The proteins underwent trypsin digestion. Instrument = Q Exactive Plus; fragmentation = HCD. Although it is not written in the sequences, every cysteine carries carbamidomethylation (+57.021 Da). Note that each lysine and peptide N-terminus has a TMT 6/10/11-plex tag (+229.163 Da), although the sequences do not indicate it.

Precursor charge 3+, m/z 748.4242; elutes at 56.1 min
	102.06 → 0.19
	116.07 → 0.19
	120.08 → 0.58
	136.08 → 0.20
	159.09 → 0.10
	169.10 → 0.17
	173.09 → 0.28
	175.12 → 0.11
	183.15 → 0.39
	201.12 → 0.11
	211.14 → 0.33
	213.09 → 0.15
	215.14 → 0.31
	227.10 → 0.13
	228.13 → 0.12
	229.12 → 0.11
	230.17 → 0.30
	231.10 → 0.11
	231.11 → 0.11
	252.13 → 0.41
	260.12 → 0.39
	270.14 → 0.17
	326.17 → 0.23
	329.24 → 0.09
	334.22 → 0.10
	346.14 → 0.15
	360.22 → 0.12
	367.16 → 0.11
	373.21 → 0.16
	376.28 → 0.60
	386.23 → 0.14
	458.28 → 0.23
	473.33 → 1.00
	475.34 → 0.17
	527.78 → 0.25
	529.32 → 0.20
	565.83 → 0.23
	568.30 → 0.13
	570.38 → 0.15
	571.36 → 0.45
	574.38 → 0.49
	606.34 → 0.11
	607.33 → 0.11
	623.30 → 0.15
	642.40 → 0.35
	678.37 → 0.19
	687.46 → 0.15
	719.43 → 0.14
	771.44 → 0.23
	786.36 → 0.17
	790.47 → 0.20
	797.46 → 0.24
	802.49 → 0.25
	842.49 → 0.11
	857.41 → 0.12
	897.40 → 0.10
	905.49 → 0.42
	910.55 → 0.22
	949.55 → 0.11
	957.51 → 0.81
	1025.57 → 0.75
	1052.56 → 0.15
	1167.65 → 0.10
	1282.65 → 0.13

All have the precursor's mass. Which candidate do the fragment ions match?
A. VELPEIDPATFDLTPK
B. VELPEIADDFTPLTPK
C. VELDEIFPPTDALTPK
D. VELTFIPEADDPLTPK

A (VELPEIDPATFDLTPK). b and y ion matches: 12 for A, 9 for B, 7 for C and 7 for D.

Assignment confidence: 99%
Fragment matches: immonium E at 102.06; immonium F at 120.08; whole tag at 230.17; int. PAT-H2O at 252.13; int. PAT at 270.14; int. IDP at 326.17; b1 at 329.24; y1 at 376.28; b2 at 458.28; y2 at 473.33; b3 at 571.36; y3 at 574.38; int. PEIDPA at 623.30; y4 at 687.46; b5 at 797.46; y5 at 802.49; b6 at 910.55; y6 at 949.55; b7 at 1025.57